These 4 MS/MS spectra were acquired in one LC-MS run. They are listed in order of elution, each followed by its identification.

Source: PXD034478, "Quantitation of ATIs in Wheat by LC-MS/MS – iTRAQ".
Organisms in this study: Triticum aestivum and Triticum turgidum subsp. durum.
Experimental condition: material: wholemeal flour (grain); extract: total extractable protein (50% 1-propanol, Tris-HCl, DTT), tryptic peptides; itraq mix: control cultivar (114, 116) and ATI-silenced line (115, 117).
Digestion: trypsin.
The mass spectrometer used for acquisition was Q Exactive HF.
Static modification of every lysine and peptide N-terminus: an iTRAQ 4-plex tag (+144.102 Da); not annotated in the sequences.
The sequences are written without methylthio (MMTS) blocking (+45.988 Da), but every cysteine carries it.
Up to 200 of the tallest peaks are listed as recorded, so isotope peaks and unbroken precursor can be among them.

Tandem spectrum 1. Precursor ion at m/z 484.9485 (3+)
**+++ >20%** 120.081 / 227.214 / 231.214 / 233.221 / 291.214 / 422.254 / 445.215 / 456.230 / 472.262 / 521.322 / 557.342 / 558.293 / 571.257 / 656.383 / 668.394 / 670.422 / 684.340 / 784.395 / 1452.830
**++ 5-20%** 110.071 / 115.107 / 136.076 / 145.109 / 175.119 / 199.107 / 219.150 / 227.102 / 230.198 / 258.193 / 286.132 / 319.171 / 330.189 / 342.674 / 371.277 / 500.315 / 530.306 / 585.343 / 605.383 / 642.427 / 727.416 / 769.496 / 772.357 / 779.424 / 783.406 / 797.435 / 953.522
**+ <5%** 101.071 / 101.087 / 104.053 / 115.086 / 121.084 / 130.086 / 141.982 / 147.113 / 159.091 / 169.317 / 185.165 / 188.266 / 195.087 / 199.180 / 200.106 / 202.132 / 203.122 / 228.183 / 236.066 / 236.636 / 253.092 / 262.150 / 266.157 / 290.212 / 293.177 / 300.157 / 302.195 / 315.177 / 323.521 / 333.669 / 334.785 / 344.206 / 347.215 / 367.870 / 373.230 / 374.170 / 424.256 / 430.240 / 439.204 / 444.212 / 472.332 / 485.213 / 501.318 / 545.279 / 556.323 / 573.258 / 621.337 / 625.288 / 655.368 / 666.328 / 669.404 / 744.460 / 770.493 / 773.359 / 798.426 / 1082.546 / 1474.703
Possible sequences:
  LIEGLVLDHGSR (confidence 0.99)
Molecular formula: C61[13C]3H109N18[15N]O19
Error: +1.3 ppm
Fragment annotation: 175.119 y1, 262.150 y2, 319.171 y3, 456.230 y4, 571.257 y5, 286.132 y5²⁺, 684.340 y6, 342.674 y6²⁺, 783.406 y7, 953.522 y9, 1082.546 y10, 258.193 b1, 371.277 b2, 500.315 b3, 557.342 b4, 670.422 b5, 769.496 b6, 439.204 y4-NH3, 666.328 y6-H2O, 333.669 y6-H2O²⁺, 230.198 a1, 642.427 a5, 1452.830 p, 300.157 int. IEG, 110.071 H immonium, 145.109 whole tag, 115.107 tag reporter, 501.318 b3+i, 770.493 b6+i
Looks chimeric with: GQDIPEFVMK, charge 3, m/z 484.60; its peaks: 291.214 y1, 330.189 b2, 422.254 y2, 445.215 b3, 521.322 y3, 668.394 y4, 784.395 b6, 797.435 y5

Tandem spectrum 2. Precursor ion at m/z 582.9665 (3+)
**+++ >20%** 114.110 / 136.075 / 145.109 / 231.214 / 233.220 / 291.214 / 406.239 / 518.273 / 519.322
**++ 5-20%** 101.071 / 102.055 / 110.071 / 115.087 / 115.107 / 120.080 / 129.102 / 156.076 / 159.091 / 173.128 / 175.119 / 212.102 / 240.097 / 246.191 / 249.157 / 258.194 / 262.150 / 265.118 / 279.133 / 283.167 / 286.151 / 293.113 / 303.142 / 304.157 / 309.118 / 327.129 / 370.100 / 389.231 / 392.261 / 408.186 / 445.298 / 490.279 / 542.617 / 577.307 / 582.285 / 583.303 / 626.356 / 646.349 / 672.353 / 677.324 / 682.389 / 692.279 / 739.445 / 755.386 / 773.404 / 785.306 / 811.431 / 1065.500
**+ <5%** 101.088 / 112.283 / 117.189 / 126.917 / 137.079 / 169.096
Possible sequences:
  LMEPGTYEYLDK (confidence 0.99)
Molecular formula: C74[13C]6H123N15[15N]2O24S
Error: -0.7 ppm
Fragment annotation: 291.214 y1, 406.239 y2, 519.322 y3, 682.389 y4, 811.431 y5, 258.194 b1, 389.231 b2, 518.273 b3, 672.353 b5, 773.404 b6, 1065.500 b8, 755.386 b6-H2O, 490.279 a3, 265.118 int. TY, 293.113 int. YE, 102.055 E immonium, 136.075 Y immonium, 145.109 whole tag, 114.110 tag reporter, 115.107 tag reporter, 137.079 Y immonium+i

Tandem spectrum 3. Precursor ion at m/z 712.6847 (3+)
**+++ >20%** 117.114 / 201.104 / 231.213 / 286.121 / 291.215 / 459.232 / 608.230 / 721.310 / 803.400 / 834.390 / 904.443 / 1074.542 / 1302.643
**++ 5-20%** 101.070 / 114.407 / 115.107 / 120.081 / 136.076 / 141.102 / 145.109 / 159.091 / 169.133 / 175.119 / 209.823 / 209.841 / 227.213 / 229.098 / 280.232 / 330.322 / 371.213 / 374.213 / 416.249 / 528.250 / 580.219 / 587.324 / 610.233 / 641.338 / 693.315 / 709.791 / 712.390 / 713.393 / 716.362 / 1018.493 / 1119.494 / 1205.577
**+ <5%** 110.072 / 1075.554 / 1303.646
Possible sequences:
  AQDCLLPMGITSENVAQR (confidence 0.99)
Molecular formula: C85[13C]3H150N25[15N]O29S3
Error: +1.3 ppm
Fragment annotation: 175.119 y1, 374.213 y3, 587.324 y5, 716.362 y6, 803.400 y7, 904.443 y8, 1074.542 y10, 1205.577 y11, 1302.643 y12, 459.232 b3, 608.230 b4, 721.310 b5, 834.390 b6, 1119.494 b9, 693.315 a5, 201.104 int. PM-CO, 229.098 int. PM, 286.121 int. PMG, 101.070 Q immonium, 145.109 whole tag, 115.107 tag reporter, 117.114 tag reporter, 1075.554 y10+i, 1303.646 y12+i

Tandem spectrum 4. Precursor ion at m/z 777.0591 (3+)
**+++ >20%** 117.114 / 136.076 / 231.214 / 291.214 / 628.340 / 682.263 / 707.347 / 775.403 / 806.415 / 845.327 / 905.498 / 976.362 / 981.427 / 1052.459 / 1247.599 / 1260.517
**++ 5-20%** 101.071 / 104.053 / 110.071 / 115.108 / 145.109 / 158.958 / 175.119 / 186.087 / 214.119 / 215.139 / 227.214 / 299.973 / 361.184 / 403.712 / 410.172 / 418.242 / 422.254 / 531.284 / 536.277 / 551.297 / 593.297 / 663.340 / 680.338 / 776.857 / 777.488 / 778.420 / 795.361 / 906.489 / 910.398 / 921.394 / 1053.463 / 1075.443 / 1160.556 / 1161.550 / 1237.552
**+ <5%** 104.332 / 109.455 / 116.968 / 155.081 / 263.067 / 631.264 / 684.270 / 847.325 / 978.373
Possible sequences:
  DLYGNVVLSGGSTM(ox)FPGIADR (confidence 0.99)
Molecular formula: C99[13C]3H161N26[15N]O33S
Error: +0.6 ppm
Fragment annotation: 175.119 y1, 361.184 y3, 531.284 y5, 628.340 y6, 775.403 y7, 536.277 b3, 593.297 b4, 707.347 b5, 806.415 b6, 905.498 b7, 1247.599 y13-CH4SO, 778.420 a6, 104.053 M immonium, 136.076 Y immonium, 145.109 whole tag, 115.108 tag reporter, 117.114 tag reporter